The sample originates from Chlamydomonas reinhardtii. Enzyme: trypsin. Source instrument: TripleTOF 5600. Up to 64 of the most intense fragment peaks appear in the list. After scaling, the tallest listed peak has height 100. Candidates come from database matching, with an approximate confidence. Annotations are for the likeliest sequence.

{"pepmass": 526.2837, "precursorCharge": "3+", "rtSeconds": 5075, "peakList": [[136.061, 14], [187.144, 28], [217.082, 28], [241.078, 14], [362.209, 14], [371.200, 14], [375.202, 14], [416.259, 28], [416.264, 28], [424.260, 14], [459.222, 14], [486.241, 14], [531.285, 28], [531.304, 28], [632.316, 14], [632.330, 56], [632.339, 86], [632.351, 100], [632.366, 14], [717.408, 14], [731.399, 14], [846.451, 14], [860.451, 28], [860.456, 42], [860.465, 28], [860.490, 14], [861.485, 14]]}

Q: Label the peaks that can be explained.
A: 416.264 -> y_3 +QIR | 531.285 -> y_4 +D | 632.339 -> y_5 +T | 860.451 -> y_7 +EV | 362.209 -> b_3 +TLF | 486.241 -> y_8-NH3++ | 459.222 -> b_4-NH3 | 187.144 -> a_2 | 375.202 -> internal-LFN

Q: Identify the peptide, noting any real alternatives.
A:
  TLFNLQEVTDQIR (99%)